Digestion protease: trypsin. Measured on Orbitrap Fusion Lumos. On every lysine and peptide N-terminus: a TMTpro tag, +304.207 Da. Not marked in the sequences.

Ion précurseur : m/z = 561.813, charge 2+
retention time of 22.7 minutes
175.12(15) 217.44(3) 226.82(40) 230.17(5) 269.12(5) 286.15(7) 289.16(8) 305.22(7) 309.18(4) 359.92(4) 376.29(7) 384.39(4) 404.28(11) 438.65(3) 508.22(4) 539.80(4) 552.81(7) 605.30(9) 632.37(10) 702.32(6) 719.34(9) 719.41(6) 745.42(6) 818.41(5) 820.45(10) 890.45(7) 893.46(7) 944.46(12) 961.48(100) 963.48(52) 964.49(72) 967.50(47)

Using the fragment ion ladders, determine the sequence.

Taking the precursor at m/z 561.813 with its charge of 2+, we get a neutral mass of 1121.611 Da.

y series, read from the C-terminus, beginning at water plus a proton (19.018):
y1 175.12: +156.10 = R
y? 605.30: +430.18 = a gap that this step does not resolve
y? 719.34: +114.04 = N
From the final y ion to the whole peptide (MH+): 403.28 = V with the terminal +304.21

For the b series, read from the N-terminus and start from a proton (1.007):
b1 404.28: +403.27 = V with the terminal +304.21
b? 632.37: +228.09 = possibly M + P, or N + N
b? 820.45: +188.08 = possibly G + M, or S + T
Step from the final b ion to the whole peptide (MH+ - H2O): 284.16 = possibly Q + R

Between the cleavages of b 632.37 and y 605.30, by the precursor mass: 114.04 = a mass that would fit N, or G + G
Between the cleavages of b 820.45 and y 175.12, by the precursor mass: 128.06 = Q

These steps get as far as VN<gap 114.04><gap 188.08>QR, leaving the gaps open.

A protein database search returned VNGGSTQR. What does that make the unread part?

114.04 = GG (calculated 114.043)
188.08 = ST (calculated 188.080)
Whole peptide: calculated 1121.611 Da, measured 1121.611.

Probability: 0.99
Fragment annotation:
ion	m/z
y1	175.12
b1	404.28
b6	820.45
b4	632.37
y7	719.34
y6	605.30
whole tag	305.22
a1	376.29
precursor-H2O(2+)	552.81
y2-NH3	286.15
y7-NH3	702.32